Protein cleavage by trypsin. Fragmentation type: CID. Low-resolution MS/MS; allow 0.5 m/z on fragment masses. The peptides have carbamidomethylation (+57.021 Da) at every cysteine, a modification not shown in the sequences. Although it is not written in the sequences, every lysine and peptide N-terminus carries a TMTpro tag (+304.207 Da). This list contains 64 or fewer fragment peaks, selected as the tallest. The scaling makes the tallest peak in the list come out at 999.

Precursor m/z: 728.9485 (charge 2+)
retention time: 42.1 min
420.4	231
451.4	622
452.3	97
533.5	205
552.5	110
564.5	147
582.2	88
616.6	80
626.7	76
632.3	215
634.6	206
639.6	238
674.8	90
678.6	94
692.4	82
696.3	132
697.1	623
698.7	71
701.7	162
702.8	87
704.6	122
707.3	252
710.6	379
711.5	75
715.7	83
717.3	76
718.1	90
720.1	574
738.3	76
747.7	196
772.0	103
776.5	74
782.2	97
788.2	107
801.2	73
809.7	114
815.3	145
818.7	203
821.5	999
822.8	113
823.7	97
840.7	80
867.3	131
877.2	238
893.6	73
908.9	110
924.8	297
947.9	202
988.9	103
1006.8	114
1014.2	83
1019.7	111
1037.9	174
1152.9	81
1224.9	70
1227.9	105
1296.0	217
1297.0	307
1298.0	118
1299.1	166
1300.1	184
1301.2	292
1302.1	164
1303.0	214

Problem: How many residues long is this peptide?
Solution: It has 8 residues.

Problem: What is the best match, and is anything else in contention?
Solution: DITIASTK
Assignment confidence: very high, 99%

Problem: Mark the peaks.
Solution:
420.4  b(1)
451.4  y(1)
452.3  y(1) M+1
533.5  b(2)
552.5  y(2)
634.6  b(3)
639.6  y(3)
710.6  y(4)
711.5  y(4) M+1
720.1  precursor-H2O(2+)
747.7  b(4)
818.7  b(5)
823.7  y(5)
924.8  y(6)
1006.8  b(7)
1037.9  y(7)

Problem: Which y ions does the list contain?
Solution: y1, y2, y3, y4, y5, y6 and y7.

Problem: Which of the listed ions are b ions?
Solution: b1, b2, b3, b4, b5 and b7.

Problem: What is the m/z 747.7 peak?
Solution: m/z 747.7 is labelled b(4), which refers to the first 4 residues (DITI), charge 1+.

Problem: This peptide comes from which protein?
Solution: Centrosomal protein of 63 kDa (CEP63, Q96MT8), residues 428 to 435.